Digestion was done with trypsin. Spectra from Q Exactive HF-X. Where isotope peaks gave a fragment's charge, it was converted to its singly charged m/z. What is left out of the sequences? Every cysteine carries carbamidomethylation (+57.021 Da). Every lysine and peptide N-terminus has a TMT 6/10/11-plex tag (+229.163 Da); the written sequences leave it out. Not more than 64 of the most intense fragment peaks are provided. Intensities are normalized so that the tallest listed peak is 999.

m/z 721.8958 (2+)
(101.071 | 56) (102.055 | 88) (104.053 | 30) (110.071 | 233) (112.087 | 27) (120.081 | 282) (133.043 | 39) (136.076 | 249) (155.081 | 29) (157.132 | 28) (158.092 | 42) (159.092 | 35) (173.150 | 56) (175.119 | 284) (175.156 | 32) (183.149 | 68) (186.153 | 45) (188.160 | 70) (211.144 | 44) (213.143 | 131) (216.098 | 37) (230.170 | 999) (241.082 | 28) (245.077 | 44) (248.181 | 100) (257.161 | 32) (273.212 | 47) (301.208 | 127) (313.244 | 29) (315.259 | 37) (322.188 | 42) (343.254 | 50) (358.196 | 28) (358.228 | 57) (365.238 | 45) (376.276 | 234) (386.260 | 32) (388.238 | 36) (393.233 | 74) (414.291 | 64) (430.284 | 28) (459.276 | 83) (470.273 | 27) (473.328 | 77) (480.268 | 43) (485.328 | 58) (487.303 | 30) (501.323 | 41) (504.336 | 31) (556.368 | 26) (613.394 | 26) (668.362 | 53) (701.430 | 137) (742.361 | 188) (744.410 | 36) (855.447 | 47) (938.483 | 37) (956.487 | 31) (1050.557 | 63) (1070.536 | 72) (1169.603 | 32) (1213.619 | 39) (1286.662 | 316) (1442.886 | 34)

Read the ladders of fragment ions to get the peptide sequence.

The precursor ion at m/z 721.8958 carries charge 2+, so its neutral mass is 1441.777 Da.

Here is the y series, read from the C-terminus and starting from water plus a proton (19.018):
y1 175.119: +156.101 = R
y 487.303: +312.184 = a gap consistent with R + R
y 701.430: +214.127 = a gap that fits L/I + T (order open)
y 1050.557: +349.127 = a gap that fits W + Y (order open)
Whole peptide (MH+) minus the last y ion: 392.23 = Y with the terminal +229.16

b-ion series, N-terminus onward, starting at 1.007 (a proton):
b1 393.233: +392.226 = Y with the terminal +229.16
b2 480.268: +87.035 = S
b4 742.361: +262.093 = a gap that fits D + F, or M + M (order open)
b5 855.447: +113.086 = L/I
b6 956.487: +101.040 = T
b7 1070.536: +114.049 = N
b8 1169.603: +99.067 = V
Going from the last b ion to the whole peptide (MH+ minus water): 255.17 = a gap that fits R + V (order open)

Joining the ladders at b 1169.603 and y 175.119: 99.07 = V

These steps get as far as YS[gap 262.093]LTNVVR, leaving the gaps open. I and L are not distinguished.

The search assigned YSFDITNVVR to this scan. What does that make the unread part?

262.093 = FD (calculated 262.095)
Calculated mass 1441.777 Da; observed 1441.777 Da.

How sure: 99%
Fragment annotation:
| m/z | ion |
|---|---|
| 175.119 | y1 +R |
| 487.303 | y4 +NVV |
| 701.430 | y6 +IT |
| 1050.557 | y9 +SFD |
| 393.233 | b1 +Y |
| 480.268 | b2 +S |
| 742.361 | b4 +FD |
| 855.447 | b5 +I |
| 956.487 | b6 +T |
| 1070.536 | b7 +N |
| 1169.603 | b8 +V |
| 158.092 | y1-NH3 |
| 257.161 | y2-NH3 |
| 470.273 | y4-NH3 |
| 938.483 | b6-H2O |
| 365.238 | a1 |
| 112.087 | immonium R-NH3 |
| 120.081 | immonium F |
| 136.076 | immonium Y |
| 230.170 | whole tag |